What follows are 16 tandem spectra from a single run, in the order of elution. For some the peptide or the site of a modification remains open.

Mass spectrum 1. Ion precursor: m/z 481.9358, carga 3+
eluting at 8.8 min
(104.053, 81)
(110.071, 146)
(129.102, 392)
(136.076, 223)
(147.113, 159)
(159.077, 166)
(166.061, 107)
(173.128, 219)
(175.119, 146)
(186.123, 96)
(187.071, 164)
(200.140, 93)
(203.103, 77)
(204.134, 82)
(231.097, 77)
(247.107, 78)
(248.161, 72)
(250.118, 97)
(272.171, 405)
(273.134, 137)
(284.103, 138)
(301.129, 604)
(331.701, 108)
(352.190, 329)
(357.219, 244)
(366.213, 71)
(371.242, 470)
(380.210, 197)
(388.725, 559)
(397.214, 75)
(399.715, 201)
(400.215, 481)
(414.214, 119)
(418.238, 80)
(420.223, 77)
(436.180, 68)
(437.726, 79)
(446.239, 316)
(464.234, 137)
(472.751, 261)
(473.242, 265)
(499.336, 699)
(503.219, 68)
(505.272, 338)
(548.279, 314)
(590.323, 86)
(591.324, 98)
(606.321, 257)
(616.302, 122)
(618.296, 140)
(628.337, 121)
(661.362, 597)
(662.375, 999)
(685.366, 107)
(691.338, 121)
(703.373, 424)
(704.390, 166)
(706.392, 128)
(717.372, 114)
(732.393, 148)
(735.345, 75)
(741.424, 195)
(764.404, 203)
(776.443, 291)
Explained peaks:
175.119 y(1)
186.123 b(2)
272.171 a(3)
352.190 y(7)^2+
371.242 int KNK
400.215 y(8)-NH3^2+
418.238 y(4)
505.272 y(5)
606.321 y(6)
628.337 b(6)
685.366 y(7)-H2O
703.373 y(7)
741.424 b(7)
Candidate peptides: {"GKNKAEIPTSGSVR": "95%"}
Modified residues: none | Calculated mass: 1442.7841 Da | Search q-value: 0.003 | Organism: Cellulophaga lytica | Residues whose order the peaks leave open: G1-K2, N3-E6, G11-V13
Looks chimeric with: YHIQTSGR/2 at m/z 481.25, with b(2) 301.129, b(3) 414.214, y(4) 420.223, y(5) 548.279, y(6) 661.362

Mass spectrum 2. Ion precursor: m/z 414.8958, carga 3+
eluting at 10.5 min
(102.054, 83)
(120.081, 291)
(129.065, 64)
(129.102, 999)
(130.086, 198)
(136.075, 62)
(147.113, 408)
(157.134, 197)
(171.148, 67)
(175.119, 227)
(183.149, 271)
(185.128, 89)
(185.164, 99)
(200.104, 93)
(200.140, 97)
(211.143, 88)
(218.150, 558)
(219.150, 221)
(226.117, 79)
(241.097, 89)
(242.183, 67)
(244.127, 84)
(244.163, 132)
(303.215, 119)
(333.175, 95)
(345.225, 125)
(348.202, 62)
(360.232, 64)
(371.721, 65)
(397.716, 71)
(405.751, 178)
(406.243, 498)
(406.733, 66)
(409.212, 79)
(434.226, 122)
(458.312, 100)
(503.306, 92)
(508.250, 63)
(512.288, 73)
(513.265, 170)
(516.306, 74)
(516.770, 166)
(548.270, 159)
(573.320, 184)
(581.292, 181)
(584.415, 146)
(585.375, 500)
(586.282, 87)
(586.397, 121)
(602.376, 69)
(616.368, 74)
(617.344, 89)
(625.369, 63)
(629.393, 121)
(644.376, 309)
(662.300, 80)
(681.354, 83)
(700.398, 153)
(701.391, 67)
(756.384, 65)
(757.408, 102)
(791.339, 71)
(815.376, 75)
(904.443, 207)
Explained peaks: no assignments
Candidate peptides: not identified

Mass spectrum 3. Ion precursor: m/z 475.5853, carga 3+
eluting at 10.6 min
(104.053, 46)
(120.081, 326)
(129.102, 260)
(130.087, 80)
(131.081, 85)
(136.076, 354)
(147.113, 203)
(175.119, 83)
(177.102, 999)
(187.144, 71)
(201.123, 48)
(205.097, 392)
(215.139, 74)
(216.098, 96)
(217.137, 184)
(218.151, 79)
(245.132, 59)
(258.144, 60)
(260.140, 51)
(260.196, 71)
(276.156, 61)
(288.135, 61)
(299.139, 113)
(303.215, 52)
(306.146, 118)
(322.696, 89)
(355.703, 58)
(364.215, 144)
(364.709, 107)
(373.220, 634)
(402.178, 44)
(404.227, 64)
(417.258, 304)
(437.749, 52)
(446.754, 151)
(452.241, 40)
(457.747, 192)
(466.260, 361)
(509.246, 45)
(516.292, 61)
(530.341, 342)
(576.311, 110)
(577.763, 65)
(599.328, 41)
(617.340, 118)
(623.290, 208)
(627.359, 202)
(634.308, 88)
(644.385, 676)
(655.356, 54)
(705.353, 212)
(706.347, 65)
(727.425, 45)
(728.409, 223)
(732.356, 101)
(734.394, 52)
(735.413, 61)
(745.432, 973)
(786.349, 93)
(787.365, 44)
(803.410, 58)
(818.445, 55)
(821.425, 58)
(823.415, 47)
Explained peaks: no assignments
Candidate peptides: unknown

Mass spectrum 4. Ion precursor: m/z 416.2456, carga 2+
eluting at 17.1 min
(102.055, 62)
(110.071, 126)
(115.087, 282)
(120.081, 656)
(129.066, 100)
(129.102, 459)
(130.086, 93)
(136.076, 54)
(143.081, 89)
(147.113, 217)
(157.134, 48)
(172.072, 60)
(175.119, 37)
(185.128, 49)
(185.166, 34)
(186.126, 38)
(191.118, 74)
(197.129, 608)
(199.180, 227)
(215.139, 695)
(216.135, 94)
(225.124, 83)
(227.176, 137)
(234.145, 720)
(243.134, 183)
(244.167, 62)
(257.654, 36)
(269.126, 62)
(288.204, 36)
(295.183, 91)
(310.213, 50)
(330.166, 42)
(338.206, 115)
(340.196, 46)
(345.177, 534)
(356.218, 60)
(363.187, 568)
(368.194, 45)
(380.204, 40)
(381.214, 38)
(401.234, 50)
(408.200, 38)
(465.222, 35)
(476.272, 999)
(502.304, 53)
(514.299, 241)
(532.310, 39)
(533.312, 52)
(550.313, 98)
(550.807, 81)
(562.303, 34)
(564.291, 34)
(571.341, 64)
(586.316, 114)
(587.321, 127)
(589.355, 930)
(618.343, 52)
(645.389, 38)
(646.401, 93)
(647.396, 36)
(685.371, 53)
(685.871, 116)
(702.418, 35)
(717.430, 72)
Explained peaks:
102.055 a(1)
129.102 y(1)-H2O
130.086 y(1)-NH3
147.113 y(1)
199.180 int II-CO
215.139 a(2)
216.135 y(2)-H2O
225.124 b(2)-H2O
227.176 int II
234.145 y(2)
243.134 b(2)
295.183 y(5)^2+
330.166 int IES
338.206 b(3)-H2O
345.177 y(3)-H2O
356.218 b(3)
363.187 y(3)
476.272 y(4)
571.341 y(5)-H2O
589.355 y(5)
685.371 b(6)
Candidate peptides: {"EIIIESK": "80%"}

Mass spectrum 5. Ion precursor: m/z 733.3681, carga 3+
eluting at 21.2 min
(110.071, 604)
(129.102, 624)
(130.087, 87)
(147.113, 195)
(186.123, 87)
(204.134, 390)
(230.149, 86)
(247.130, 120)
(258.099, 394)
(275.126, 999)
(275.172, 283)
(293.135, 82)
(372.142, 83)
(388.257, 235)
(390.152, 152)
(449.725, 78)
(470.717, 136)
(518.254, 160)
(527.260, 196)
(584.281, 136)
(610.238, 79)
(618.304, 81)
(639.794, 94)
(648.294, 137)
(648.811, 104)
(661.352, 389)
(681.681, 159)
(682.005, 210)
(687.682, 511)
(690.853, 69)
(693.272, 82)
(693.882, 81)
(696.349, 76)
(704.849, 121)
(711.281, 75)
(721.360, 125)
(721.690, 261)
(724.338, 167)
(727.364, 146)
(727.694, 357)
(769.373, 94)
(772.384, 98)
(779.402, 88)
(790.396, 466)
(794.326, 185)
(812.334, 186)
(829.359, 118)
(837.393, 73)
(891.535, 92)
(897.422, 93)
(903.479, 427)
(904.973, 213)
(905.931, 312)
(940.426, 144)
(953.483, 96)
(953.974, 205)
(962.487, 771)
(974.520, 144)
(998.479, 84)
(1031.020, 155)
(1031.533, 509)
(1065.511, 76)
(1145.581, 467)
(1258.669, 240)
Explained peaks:
110.071 Imm-H
129.102 y(1)-H2O
130.087 y(1)-NH3
147.113 y(1)
186.123 y(2)-H2O
204.134 y(2)
230.149 int TK
247.130 a(2)
275.126 b(2)
275.172 y(3)
372.142 b(3)-NH3
388.257 y(4)
518.254 b(9)-NH3^2+
661.352 y(7)
693.272 b(6)-NH3
693.882 y(14)^2+
727.364 parent-NH3^3+
727.694 parent-NH3^3+ isotope
772.384 y(8)-H2O
790.396 y(8)
794.326 b(7)-NH3
903.479 y(9)
904.973 y(18)^2+
953.483 y(19)-NH3^2+
974.520 y(10)
1031.533 y(11)
1145.581 y(12)
1258.669 y(13)
Candidate peptides: {"HHNGYTTKLNGAIEGTDLAGK isolated at M+1": "90%"}
Modified residues: none | Calculated mass: 2196.0923 Da | Residues whose order the peaks leave open: G4-T7, G15-D17

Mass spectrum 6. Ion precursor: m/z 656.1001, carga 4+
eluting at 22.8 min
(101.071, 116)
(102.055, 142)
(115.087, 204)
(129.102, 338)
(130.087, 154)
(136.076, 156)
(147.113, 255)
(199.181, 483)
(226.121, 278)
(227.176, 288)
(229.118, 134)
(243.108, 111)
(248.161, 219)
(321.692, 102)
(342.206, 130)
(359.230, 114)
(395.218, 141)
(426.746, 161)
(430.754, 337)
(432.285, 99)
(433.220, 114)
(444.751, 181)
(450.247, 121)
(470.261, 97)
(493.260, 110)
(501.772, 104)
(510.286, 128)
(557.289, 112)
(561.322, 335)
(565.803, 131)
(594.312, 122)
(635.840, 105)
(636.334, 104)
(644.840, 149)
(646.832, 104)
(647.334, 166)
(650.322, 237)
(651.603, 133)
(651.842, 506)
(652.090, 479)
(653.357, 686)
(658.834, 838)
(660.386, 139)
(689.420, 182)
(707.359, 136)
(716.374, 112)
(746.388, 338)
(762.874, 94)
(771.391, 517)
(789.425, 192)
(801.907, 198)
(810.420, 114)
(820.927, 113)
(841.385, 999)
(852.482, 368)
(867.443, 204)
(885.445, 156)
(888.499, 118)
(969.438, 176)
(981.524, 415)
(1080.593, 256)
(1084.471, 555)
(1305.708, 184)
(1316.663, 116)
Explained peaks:
101.071 Imm-Q
102.055 Imm-E
129.102 y(1)-H2O
130.087 y(1)-NH3
136.076 Imm-Y
147.113 y(1)
594.312 y(5)-NH3
1080.593 y(9)
Candidate peptides: {"TLGNKYAEEGLQVHLIDQRNHGK isolated at M+1": "30%"}

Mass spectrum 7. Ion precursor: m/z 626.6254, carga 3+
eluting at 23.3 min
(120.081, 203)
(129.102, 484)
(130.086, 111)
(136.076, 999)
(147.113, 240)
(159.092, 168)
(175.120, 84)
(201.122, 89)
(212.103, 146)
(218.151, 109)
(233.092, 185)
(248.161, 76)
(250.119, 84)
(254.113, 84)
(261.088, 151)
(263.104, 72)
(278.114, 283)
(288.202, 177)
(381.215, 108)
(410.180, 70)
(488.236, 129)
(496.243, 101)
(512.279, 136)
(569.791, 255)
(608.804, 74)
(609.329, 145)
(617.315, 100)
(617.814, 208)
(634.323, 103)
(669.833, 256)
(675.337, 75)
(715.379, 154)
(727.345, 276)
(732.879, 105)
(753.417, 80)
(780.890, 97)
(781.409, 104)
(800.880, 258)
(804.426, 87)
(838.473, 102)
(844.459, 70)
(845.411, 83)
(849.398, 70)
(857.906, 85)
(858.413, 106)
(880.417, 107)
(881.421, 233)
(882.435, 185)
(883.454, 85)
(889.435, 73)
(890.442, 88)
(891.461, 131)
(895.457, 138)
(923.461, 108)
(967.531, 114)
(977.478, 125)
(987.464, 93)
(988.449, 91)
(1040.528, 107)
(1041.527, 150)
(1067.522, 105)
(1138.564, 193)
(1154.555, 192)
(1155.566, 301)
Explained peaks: no assignments
Candidate peptides: unknown

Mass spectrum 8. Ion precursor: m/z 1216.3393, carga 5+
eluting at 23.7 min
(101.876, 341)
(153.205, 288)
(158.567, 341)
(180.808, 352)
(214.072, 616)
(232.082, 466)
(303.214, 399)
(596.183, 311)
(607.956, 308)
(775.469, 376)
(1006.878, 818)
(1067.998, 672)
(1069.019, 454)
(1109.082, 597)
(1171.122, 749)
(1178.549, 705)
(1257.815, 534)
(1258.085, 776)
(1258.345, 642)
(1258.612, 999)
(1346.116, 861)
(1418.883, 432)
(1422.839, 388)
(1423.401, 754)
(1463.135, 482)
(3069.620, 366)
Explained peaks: no assignments
Candidate peptides: none found

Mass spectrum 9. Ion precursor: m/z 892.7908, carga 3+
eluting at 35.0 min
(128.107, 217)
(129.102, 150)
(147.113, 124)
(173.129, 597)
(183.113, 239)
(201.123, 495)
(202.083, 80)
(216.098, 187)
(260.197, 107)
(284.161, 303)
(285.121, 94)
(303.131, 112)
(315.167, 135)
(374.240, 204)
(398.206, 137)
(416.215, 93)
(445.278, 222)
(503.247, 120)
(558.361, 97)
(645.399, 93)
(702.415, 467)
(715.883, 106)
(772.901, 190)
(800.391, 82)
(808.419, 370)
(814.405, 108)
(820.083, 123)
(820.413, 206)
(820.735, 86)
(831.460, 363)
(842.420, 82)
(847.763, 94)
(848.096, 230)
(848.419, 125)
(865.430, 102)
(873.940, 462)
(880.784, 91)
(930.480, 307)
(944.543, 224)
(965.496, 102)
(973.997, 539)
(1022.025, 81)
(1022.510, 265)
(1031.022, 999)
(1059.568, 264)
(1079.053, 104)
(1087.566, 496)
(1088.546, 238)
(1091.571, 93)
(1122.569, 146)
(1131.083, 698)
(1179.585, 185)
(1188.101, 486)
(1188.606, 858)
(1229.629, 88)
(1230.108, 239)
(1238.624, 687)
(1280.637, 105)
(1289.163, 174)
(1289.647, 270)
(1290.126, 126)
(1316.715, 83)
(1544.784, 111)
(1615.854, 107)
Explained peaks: no assignments
Candidate peptides: unknown

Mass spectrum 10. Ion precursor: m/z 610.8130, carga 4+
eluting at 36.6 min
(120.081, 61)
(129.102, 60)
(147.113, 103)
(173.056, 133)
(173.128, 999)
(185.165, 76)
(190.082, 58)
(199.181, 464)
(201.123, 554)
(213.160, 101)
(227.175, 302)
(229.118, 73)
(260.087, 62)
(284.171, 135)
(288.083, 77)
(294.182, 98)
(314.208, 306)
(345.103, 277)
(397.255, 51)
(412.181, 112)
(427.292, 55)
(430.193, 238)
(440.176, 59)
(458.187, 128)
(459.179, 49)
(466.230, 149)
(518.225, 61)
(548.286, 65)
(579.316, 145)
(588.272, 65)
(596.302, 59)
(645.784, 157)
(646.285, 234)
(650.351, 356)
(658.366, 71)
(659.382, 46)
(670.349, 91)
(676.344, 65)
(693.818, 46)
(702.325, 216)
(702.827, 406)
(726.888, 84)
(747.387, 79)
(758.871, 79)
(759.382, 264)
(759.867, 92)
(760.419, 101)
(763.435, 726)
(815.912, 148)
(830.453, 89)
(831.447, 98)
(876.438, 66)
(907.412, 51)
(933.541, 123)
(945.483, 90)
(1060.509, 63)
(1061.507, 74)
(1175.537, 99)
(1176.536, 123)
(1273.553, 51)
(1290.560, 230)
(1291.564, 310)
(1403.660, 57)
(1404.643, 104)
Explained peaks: no assignments
Candidate peptides: unidentified
Seems to contain ions of: SILLIDDDDATNFLHK/3 at m/z 610.65, with y(1) 147.113, b(2) 201.123, y(2) 284.171, b(3) 314.208, y(3) 397.255, b(4) 427.292, y(5) 658.366, y(7) 830.453, y(8) 945.483, y(9) 1060.509, y(10) 1175.537, y(11) 1290.560

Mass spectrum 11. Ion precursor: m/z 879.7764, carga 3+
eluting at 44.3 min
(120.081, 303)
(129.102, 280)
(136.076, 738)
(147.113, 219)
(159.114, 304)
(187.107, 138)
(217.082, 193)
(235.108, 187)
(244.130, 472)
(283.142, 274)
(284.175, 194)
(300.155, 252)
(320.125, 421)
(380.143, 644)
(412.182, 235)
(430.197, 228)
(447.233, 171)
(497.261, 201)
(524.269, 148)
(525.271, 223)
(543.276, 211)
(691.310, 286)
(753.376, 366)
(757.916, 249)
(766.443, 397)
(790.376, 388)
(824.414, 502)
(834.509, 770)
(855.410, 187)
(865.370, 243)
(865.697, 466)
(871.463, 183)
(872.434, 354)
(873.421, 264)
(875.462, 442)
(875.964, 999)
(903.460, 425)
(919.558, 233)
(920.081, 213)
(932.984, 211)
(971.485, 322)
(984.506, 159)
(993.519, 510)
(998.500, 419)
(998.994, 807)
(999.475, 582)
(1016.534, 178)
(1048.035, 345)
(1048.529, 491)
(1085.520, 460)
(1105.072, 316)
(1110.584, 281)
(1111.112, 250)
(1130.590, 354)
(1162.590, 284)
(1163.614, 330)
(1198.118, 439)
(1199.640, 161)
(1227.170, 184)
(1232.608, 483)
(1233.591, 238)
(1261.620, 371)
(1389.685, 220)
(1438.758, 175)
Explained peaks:
129.102 y(1)-H2O
147.113 y(1)
244.130 b(3)
284.175 y(2)
300.155 y(4)^2+
412.182 b(5)-H2O
430.197 b(5)
525.271 b(6)-H2O
543.276 b(6)
875.462 y(15)^2+
932.984 y(16)^2+
998.500 y(17)^2+
998.994 y(17)^2+ isotope
1048.035 y(18)^2+
1048.529 y(18)^2+ isotope
Candidate peptides: {"SGVADLVMDPTNPNKLIAAMWEHK": "90%"}
Modified residues: none | Calculated mass: 2636.3091 Da | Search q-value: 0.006 | Organism: Cellulophaga lytica | Residues whose order the peaks leave open: S1-V3, A4-D5, P10-M20, W21-E22
Looks chimeric with: EGLAQMNLLVEDWGGK/2 at m/z 880.44, with y(6) 691.310, y(7) 790.376, y(8) 903.460, y(10) 1130.590, y(12) 1389.685

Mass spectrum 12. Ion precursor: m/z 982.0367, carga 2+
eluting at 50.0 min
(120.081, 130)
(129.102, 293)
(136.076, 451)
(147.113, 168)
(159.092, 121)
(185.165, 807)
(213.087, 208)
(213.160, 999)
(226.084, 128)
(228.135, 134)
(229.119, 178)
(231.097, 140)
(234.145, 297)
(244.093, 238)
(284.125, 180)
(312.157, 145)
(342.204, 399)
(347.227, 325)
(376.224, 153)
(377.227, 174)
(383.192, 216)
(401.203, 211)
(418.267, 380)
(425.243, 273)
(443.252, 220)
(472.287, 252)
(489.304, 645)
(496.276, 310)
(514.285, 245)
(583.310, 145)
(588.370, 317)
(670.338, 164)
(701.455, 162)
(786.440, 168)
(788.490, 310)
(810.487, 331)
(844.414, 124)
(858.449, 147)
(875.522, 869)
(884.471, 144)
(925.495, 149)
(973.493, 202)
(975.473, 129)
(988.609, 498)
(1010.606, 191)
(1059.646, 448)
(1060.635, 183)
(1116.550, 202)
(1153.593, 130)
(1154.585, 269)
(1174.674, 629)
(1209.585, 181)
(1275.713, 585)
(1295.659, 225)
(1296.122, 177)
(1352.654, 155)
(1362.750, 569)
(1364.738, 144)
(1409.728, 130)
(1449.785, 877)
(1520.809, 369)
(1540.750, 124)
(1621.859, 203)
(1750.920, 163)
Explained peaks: no assignments
Candidate peptides: no confident match

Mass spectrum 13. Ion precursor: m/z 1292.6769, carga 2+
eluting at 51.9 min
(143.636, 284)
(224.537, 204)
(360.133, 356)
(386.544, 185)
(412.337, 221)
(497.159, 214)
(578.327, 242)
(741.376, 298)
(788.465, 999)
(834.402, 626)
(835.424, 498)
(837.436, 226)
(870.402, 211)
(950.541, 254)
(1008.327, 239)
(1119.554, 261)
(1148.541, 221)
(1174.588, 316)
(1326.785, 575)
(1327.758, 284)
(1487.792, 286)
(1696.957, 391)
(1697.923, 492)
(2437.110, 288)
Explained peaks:
360.133 b(3)
578.327 y(5)
788.465 y(7)
870.402 b(8)-H2O
1326.785 y(12)
1696.957 y(16)
Candidate peptides: {"NNMLGTWAPTGDPQLSIPILNGFK": "60%"}

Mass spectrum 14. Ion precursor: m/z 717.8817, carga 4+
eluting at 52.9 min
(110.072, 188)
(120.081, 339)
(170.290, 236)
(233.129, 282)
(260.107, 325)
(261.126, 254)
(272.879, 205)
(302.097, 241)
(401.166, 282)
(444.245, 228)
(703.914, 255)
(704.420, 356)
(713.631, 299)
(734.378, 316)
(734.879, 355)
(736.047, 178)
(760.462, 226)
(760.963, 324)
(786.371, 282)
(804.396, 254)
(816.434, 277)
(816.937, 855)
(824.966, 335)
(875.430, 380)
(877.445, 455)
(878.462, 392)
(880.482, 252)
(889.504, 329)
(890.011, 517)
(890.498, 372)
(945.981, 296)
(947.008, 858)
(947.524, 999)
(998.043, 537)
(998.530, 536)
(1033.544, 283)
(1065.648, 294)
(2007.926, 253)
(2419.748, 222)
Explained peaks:
120.081 Imm-F
703.914 y(12)^2+
704.420 y(12)^2+ isotope
713.631 parent-NH3^4+
760.462 y(13)^2+
760.963 y(13)^2+ isotope
786.371 b(8)-H2O
804.396 b(8)
824.966 y(14)^2+
875.430 b(9)
880.482 y(15)-H2O^2+
889.504 y(15)^2+
890.011 y(15)^2+ isotope
947.008 y(16)^2+
Candidate peptides: {"KGTFPDGTATDEEITQIKDLLFSTLK": "90%"}
Modified residues: none | Calculated mass: 2867.4804 Da | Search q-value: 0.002 | Organism: Cellulophaga lytica | Residues whose order the peaks leave open: K1-T8, T15-K26

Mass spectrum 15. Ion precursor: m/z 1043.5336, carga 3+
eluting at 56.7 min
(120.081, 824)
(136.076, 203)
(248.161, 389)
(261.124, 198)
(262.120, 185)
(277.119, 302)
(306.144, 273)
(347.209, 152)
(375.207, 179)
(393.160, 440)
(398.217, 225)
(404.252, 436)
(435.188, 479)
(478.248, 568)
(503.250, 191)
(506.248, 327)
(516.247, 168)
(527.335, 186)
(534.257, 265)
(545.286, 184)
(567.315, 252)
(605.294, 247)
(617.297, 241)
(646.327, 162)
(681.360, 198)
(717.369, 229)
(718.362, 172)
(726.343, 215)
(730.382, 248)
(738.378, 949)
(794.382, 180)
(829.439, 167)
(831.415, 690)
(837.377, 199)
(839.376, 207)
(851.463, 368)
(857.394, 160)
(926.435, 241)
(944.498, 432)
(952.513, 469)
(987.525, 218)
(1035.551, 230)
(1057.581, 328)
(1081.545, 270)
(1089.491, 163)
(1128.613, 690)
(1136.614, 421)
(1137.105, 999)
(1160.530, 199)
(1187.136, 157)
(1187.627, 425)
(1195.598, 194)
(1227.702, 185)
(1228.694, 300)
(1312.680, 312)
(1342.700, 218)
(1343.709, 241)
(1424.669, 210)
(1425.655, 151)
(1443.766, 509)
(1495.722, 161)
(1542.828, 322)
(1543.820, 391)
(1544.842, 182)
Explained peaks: no assignments
Candidate peptides: no confident match
Seems to contain ions of: SAFEVASYAYAVAQQLGTTVTAVSFNADNNETLGNYGVTK/4 at m/z 1043.76, with y(2) 248.161, b(3) 306.144, y(4) 404.252, b(4) 435.188, b(5) 534.257, y(5) 567.315, b(6) 605.294, y(6) 681.360, y(7) 738.378, y(8) 851.463, y(9) 952.513, b(10) 1089.491, b(11) 1160.530, y(11) 1195.598, y(13) 1424.669

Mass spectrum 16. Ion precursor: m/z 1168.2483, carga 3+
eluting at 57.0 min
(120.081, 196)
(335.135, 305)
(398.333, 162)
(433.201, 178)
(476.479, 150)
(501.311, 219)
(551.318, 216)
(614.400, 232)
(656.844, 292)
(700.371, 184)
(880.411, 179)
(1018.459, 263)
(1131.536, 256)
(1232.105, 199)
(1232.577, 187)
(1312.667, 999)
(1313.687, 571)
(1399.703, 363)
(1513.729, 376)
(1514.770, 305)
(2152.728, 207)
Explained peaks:
120.081 Imm-F
501.311 y(4)
614.400 y(5)
656.844 y(11)^2+
700.371 y(12)^2+
880.411 b(16)-H2O^2+
1018.459 b(9)
1131.536 b(10)
1312.667 y(11)
1399.703 y(12)
1513.729 y(13)
Candidate peptides: {"GLKEDDMQTIVDFVDAVINSPEDEEVILNVR": "60%"}

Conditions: Species in the dataset: Cellulophaga lytica and Pseudosulfitobacter pseudonitzschiae. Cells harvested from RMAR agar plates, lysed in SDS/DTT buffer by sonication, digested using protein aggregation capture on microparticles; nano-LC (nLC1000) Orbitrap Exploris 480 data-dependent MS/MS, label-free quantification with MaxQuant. Recorded for this sample: material: cells from agar colonies; medium: RMAR agar (1.2% agar). Digestion was done with trypsin. Note that the data were acquired on Orbitrap Exploris 480 with HCD fragmentation.